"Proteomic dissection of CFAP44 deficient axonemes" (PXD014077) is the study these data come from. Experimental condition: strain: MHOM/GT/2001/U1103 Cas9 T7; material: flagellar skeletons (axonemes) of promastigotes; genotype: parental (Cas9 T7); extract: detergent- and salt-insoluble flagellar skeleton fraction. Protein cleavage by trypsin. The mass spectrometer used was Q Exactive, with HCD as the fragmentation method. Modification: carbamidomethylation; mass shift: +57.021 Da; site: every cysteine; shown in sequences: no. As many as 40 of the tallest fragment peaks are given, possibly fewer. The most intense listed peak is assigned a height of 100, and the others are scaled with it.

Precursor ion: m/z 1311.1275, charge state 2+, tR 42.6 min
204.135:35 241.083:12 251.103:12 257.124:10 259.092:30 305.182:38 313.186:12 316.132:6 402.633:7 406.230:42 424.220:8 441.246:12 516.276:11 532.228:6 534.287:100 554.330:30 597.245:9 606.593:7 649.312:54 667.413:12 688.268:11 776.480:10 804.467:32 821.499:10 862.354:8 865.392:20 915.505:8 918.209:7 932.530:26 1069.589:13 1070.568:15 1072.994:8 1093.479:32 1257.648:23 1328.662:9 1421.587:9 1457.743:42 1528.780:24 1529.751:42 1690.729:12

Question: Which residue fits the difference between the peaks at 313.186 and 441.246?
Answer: The peaks are 128.060 apart, matching glutamine (Q) with residue mass 128.059.

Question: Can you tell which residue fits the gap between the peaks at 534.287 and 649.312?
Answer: Measured gap 115.025 versus residue mass 115.027: a match to asparagine (N) with deamidation.

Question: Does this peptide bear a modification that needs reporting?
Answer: Yes, the peptide bears deamidation on N19.

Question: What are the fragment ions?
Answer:
y2 +GK: 204.135
y3 +T: 305.182
y4 +T: 406.230
y6 +GA: 534.287
y7 +N[Deamidated]: 649.312
y9 +SE: 865.392
y11 +PM: 1093.479
b3 +ALQ: 313.186
b4 +Q: 441.246
b5 +L: 554.330
b6 +L: 667.413
b7 +H: 804.467
b8 +Q: 932.530
b9 +H: 1069.589
b11 +GM: 1257.648
b13 +AE: 1457.743
b14 +A: 1528.780
b20 2+: 1072.994
y6-H2O: 516.276
b4-NH3: 424.220
b8-NH3: 915.505
a7: 776.480
int(QQ): 257.124
int(PMS): 316.132

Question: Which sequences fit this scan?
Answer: ALQQLLHQHGMAEAPMSEN[Deamidated]GATTGK
Assignment confidence: confident